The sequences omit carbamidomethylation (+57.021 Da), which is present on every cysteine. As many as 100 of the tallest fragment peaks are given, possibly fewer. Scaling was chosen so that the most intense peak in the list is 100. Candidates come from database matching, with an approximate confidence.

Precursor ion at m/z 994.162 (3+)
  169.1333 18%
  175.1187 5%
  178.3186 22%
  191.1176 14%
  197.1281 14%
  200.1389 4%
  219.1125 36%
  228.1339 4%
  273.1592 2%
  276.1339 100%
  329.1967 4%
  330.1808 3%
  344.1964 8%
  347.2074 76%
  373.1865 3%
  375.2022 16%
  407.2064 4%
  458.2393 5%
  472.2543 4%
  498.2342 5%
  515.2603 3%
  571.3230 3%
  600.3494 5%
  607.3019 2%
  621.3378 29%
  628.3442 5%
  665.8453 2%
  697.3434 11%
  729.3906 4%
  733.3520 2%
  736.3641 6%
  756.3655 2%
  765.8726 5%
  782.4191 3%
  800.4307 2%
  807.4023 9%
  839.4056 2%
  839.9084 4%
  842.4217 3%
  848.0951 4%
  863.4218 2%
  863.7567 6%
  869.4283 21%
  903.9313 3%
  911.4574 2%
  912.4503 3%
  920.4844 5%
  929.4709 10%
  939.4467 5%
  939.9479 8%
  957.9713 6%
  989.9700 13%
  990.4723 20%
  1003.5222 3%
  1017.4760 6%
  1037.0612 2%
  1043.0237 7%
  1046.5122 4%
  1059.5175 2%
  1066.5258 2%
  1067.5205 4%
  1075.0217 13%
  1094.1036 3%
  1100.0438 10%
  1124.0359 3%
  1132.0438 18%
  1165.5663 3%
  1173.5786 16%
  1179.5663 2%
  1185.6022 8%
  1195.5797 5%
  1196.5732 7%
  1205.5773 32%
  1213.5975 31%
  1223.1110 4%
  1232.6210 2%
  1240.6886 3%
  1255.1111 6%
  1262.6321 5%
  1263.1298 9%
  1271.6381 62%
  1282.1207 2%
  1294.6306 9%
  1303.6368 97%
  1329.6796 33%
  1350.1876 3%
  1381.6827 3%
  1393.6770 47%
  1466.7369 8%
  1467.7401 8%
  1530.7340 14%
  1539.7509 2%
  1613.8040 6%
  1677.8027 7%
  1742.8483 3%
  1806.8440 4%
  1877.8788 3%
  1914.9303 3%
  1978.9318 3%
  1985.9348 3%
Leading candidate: FAGVPVFNGLTAEFHPTQM(ox)IADTLTMR
Estimated confidence: 0.99
Chemical formula: C134H206N34O39S2; Calculated monoisotopic mass: 2979.4623 Da; Share of listed intensity explained: 81%; Bonds covered: 22 of 26; Observed mass: 2979.464 Da
Peak assignments: 175.1187 y1, 407.2064 y3, 621.3378 y5, 736.3641 y6, 807.4023 y7, 920.4844 y8, 1067.5205 y9, 1195.5797 y10, 1393.6770 y12, 697.3434 y12^2+, 1530.7340 y13, 765.8726 y13^2+, 1677.8027 y14, 839.4056 y14^2+, 1806.8440 y15, 903.9313 y15^2+, 1877.8788 y16, 939.4467 y16^2+, 1978.9318 y17, 989.9700 y17^2+, 1046.5122 y18^2+, 1075.0217 y19^2+, 1132.0438 y20^2+, 1205.5773 y21^2+, 1255.1111 y22^2+, 1303.6368 y23^2+, 1381.6827 y25^2+, 219.1125 b2, 276.1339 b3, 375.2022 b4, 472.2543 b5, 571.3230 b6, 1003.5222 y9-CH4SO, 1232.6210 y11-CH4SO, 1329.6796 y12-CH4SO, 1466.7369 y13-CH4SO, 1613.8040 y14-CH4SO, 1742.8483 y15-CH4SO, 1914.9303 y17-CH4SO, 957.9713 y17-CH4SO^2+, 1043.0237 y19-CH4SO^2+, 1100.0438 y20-CH4SO^2+, 1173.5786 y21-CH4SO^2+, 1196.5732 y21-H2O^2+, 1223.1110 y22-CH4SO^2+, 1271.6381 y23-CH4SO^2+, 1294.6306 y23-H2O^2+, 191.1176 a2, 347.2074 a4, 169.1333 internal-VP-CO, 197.1281 internal-VP, 228.1339 internal-AGV, 344.1964 internal-PVF, 458.2393 internal-PVFN, 515.2603 internal-PVFNG, 628.3442 internal-PVFNGL, 839.9084 y14^2+ 13C, 939.9479 y16^2+ 13C, 990.4723 y17^2+ 13C, 1467.7401 y13-CH4SO 13C

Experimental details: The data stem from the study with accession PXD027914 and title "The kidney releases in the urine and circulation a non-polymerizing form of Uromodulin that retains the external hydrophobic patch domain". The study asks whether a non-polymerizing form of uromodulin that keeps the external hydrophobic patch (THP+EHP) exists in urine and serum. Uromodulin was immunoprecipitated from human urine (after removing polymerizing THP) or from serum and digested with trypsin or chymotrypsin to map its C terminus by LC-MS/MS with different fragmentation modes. Sample conditions: organism: Homo sapiens; method: Orbitrap Fusion Lumos, trypsin digest, EThcD. The digesting enzyme was trypsin. Fragmentation used: HCD.